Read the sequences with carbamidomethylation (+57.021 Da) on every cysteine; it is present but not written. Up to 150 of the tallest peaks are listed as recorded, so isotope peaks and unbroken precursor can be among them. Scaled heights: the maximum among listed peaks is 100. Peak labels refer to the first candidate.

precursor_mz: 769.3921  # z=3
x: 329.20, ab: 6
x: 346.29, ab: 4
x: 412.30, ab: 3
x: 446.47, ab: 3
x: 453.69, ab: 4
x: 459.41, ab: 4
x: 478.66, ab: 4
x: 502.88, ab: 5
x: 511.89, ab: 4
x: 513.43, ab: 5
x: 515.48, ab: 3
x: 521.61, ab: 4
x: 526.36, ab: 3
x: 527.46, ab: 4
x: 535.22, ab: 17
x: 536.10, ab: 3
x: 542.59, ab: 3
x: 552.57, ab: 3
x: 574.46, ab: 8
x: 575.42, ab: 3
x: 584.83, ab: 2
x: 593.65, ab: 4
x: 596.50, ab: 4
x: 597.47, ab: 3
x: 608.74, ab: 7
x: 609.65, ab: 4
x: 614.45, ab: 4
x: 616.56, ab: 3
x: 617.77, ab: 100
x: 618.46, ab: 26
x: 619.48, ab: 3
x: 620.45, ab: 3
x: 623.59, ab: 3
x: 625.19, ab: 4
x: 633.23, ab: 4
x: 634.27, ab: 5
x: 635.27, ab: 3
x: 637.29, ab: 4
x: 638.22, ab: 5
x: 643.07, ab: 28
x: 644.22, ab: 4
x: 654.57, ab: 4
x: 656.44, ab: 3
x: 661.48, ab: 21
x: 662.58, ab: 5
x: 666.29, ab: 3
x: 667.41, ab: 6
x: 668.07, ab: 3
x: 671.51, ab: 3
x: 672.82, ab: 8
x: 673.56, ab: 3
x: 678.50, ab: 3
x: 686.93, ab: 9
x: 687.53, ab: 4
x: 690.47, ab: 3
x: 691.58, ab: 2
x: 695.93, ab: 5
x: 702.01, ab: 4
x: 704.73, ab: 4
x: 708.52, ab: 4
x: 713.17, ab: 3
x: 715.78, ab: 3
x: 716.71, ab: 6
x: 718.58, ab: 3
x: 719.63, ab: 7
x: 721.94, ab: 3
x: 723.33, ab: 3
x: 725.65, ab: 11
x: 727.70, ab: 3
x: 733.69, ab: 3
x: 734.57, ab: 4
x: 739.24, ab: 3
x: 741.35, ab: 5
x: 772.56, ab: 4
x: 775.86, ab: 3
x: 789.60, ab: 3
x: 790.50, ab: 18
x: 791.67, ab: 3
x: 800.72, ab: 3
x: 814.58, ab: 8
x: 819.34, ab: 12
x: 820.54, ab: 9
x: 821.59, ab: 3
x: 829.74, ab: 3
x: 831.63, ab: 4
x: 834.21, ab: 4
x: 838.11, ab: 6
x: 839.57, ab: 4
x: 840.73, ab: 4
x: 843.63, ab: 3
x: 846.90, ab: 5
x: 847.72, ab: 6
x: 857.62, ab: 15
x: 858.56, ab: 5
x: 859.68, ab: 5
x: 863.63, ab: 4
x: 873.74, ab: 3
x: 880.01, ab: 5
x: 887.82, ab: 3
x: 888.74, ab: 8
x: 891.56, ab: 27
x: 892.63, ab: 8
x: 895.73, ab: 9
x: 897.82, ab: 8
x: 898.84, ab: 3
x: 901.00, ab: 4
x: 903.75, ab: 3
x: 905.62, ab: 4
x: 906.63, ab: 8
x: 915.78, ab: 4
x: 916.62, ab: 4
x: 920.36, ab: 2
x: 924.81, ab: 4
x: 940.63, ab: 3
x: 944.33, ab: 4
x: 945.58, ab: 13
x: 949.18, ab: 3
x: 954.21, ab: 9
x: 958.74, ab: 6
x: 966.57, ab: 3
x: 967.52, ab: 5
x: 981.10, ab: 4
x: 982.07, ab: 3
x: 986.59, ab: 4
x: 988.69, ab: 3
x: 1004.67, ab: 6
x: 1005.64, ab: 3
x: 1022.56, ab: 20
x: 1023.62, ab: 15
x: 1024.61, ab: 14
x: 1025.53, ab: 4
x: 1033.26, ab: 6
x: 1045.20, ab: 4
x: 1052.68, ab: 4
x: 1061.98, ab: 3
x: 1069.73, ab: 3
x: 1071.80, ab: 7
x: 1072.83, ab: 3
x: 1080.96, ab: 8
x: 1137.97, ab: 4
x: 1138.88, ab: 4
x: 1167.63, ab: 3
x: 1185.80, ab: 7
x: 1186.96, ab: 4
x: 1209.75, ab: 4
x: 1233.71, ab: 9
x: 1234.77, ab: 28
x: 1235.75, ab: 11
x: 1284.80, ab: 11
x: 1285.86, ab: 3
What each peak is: 346.29: y3+, 459.41: y4+, 574.46: y5+, 661.48: y6+, 790.50: y7+, 891.56: y8+, 1022.56: y9+, 618.46: y11++, 725.65: y13++, 897.82: y16++, 954.21: y17++, 513.43: b5+, 614.45: b6+, 671.51: b7+, 857.62: b8+, 1185.80: b11+, 1284.80: b12+, 643.07: b12++, 1080.96: b20++, 888.74: y16-H2O++, 814.58: b15-H2O++, 575.42: y5+ isotope, 662.58: y6+ isotope, 791.67: y7+ isotope, 858.56: b8+ isotope, 892.63: y8+ isotope, 1023.62: y9+ isotope, 1186.96: b11+ isotope, 1285.86: b12+ isotope
Leading candidate: LASQLTGWTLNVMTESDIQAK
ID confidence: 0.99
Close rivals: none
Modifications: none
Error: -3.4 ppm
Intensity explained: 31%
Bonds covered: 15 of 20
Neutral mass: 2305.154 Da

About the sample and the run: Enzyme: trypsin. Fragment tolerance: 0.5 m/z.